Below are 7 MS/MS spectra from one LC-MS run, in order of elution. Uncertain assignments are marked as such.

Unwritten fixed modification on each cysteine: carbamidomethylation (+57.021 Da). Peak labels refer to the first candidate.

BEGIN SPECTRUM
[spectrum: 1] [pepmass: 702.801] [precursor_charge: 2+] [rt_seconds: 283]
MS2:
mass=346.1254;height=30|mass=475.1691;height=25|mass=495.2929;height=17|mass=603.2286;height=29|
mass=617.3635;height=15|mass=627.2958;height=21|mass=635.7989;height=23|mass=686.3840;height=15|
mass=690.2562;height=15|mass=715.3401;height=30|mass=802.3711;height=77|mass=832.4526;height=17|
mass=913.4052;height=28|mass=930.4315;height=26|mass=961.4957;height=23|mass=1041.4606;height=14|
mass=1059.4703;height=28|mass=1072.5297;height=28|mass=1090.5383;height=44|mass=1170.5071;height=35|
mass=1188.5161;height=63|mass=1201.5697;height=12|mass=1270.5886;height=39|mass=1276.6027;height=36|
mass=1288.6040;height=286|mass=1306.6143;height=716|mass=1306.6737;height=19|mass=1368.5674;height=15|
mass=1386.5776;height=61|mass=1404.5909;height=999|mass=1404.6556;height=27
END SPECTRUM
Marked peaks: y_6+ (715.3401), y_7+ +S (802.3711), y_8+ +Q (930.4315), y_9+ +E (1059.4703), y_10+ +E (1188.5161), b_3+ +SEE (346.1254), b_4+ +E (475.1691), b_5+ +Q (603.2286), b_6+ +S (690.2562), y_6-H3PO4+ (617.3635), y_8-H3PO4+ (832.4526), y_8-NH3+ (913.4052), y_9-H3PO4+ (961.4957), y_9-H2O+ (1041.4606), y_10-H3PO4+ (1090.5383), y_10-H2O+ (1170.5071), prec+ (1404.5909)
Top hit: SEEEQSSSS[Phospho]VKK 0.35; alternatively SEEEQSSS[Phospho]SVKK 0.30; alternatively SEEEQSS[Phospho]SSVKK 0.25

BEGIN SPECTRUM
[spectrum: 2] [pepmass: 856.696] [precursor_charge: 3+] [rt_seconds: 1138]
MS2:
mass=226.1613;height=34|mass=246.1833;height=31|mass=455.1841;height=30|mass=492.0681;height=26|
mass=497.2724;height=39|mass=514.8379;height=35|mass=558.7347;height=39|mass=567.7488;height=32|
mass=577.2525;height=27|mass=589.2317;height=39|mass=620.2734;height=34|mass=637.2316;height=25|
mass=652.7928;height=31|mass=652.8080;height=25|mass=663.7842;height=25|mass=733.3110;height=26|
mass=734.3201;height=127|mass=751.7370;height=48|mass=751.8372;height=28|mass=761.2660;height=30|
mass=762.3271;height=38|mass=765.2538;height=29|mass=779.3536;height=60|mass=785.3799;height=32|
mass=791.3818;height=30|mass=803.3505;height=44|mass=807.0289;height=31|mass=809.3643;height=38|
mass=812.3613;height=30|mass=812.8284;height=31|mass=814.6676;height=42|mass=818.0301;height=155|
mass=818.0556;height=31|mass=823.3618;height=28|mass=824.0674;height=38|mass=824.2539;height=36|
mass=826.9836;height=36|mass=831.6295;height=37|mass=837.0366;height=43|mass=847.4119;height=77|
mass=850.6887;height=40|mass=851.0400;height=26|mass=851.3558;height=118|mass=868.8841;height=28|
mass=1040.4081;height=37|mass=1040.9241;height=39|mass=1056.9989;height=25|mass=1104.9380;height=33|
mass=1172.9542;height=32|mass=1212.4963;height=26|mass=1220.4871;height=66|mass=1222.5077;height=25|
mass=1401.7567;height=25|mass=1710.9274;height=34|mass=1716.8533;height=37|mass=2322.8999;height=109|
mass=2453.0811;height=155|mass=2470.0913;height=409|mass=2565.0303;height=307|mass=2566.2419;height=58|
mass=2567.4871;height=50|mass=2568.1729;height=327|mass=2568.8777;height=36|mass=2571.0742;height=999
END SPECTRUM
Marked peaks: y_2+ +VK (246.1833), y_6+ (734.3201), y_7+ +I (847.4119), y_21++ (1220.4871), b_5+ (497.2724), b_20+ (2322.8999), b_15-H3PO4++ (812.3613), b_16-H3PO4++ (868.8841), prec-H2O+++ (850.6887)
Top hit: KPDGVKESTES[Phospho]S[Phospho]NTTIEDEDVK 0.10; alternatively KPDGVKES[Phospho]TESS[Phospho]NTTIEDEDVK 0.05; alternatively KPDGVKESTESS[Phospho]NT[Phospho]TIEDEDVK 0.05; alternatively KPDGVKES[Phospho]TES[Phospho]SNTTIEDEDVK 0.05

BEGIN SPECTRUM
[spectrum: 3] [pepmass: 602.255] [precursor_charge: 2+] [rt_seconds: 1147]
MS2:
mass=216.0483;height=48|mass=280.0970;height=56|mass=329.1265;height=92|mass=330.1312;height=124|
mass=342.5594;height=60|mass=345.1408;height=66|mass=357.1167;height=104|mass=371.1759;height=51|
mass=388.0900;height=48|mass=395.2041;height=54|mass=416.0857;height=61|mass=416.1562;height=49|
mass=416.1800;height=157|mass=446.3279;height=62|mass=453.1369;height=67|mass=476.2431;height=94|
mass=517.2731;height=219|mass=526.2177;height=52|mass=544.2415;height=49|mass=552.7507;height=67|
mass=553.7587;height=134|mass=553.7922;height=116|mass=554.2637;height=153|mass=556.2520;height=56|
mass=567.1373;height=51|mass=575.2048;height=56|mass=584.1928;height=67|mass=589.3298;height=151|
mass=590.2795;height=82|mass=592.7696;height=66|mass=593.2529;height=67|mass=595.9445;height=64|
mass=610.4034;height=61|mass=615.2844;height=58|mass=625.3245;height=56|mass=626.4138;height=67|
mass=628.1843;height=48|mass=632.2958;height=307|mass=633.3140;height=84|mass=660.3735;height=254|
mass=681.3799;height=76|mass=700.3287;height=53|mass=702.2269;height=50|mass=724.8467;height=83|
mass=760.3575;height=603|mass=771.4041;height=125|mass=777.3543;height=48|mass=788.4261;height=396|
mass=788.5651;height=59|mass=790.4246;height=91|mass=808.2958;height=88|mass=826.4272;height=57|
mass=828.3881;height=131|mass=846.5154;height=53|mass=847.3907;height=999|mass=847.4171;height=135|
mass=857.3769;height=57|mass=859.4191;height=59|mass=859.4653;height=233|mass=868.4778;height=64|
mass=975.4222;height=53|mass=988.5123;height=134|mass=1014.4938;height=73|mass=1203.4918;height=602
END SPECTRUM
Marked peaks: y_5+ (517.2731), y_6+ +D (632.2958), y_8+ +GA (760.3575), y_9+ +S (847.3907), b_2+ +Y[Phospho]L (357.1167), a_2+ (329.1265), a_3+ (416.1562), prec-H2O++ (593.2529)
Top hit: Y[Phospho]LSGADAGVDR 0.85
Formula: C47H75N14O21P; Order taken from the database: Y1-L2, G4-A5, A7-R11

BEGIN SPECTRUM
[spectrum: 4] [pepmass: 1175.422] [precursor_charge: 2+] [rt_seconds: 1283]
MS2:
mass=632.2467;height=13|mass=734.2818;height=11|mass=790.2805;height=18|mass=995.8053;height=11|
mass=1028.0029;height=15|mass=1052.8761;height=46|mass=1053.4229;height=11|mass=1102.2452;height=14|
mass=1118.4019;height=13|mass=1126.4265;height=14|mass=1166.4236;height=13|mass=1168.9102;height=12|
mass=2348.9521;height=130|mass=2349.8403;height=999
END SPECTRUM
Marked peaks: y_8+ (790.2805), y_23++ (1052.8761), y_24++ +M (1118.4019), b_8+ (734.2818), prec-H3PO4++ (1126.4265), prec-H2O++ (1166.4236), prec+ (2349.8403)
Top hit: NMGGPYGGGNY[Phospho]GPGGSGGSGGY[Phospho]GGR 0.20; alternatively NMGGPYGGGNYGPGGS[Phospho]GGSGGY[Phospho]GGR 0.10; alternatively NMGGPYGGGNY[Phospho]GPGGSGGS[Phospho]GGYGGR 0.10

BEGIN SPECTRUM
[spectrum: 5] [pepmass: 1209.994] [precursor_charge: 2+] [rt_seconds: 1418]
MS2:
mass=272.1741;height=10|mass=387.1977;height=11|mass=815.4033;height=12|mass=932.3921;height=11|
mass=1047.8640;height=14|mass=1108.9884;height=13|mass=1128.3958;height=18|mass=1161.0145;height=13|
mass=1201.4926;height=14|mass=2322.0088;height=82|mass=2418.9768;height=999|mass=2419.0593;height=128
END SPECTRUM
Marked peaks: y_2+ +PR (272.1741), y_3+ +D (387.1977), y_7+ (815.4033), y_16-H3PO4++ (932.3921), prec-H3PO4++ (1161.0145), prec-NH3++ (1201.4926), prec+ (2418.9768)
Top hit: MPTQSEEEKLS[Phospho]PS[Phospho]PTTEDPR 0.30; alternatively MPTQS[Phospho]EEEKLSPS[Phospho]PTTEDPR 0.10; alternatively MPTQS[Phospho]EEEKLS[Phospho]PSPTTEDPR 0.05

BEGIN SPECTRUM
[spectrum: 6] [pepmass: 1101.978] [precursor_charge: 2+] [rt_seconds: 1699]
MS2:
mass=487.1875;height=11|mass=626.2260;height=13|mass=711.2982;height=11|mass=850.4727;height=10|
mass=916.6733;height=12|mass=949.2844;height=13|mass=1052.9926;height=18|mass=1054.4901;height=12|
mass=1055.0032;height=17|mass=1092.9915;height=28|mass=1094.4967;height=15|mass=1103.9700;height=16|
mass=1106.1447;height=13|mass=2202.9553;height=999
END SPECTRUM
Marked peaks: b_5+ (626.2260), prec-H3PO4++ (1052.9926), prec-H2O++ (1092.9915), prec+ (2202.9553)
Top hit: S[Phospho]KSQDADSPGSSGAPENLTFK 0.20; alternatively SKS[Phospho]QDADSPGSSGAPENLTFK 0.15; alternatively SKSQDADS[Phospho]PGSSGAPENLTFK 0.10; alternatively SKSQDADSPGSS[Phospho]GAPENLTFK 0.05

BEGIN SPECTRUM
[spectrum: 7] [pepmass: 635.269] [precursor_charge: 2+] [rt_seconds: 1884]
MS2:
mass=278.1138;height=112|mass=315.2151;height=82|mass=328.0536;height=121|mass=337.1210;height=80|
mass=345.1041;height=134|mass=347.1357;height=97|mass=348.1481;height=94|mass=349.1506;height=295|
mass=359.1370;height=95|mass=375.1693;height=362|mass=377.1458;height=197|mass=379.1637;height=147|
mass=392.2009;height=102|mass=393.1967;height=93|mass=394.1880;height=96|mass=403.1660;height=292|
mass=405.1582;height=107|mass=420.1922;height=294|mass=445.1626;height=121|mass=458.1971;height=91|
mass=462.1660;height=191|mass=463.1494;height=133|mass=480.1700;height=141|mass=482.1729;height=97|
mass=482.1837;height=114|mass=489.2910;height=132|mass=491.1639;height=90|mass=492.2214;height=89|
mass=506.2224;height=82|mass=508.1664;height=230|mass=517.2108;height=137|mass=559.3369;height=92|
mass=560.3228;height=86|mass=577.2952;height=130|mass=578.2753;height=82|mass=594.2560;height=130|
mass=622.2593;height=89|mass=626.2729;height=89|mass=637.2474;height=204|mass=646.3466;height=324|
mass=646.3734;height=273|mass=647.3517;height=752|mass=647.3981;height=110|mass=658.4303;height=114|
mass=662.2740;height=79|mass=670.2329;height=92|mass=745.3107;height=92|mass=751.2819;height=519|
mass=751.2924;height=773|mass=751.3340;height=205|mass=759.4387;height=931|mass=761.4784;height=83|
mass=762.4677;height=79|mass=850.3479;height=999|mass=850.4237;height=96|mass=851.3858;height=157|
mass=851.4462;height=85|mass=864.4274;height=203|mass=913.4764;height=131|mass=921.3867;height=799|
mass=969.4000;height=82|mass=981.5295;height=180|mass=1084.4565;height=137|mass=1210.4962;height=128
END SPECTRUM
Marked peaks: y_5+ (751.2819), y_6+ +V (850.3479), y_7+ +A (921.3867), y_8+ +Y (1084.4565), b_3+ +ANY (349.1506), b_4+ +A (420.1922), b_4-NH3+ (403.1660)
Top hit: ANYAVDAY[Phospho]FR 0.90
Formula: C55H77N14O19P; Order taken from the database: A1-N2, D6-R10

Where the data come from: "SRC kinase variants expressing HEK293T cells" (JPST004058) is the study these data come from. Sample origin: Homo sapiens. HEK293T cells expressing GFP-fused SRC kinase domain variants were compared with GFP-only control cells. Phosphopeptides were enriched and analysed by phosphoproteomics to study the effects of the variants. The proteins underwent trypsin digestion.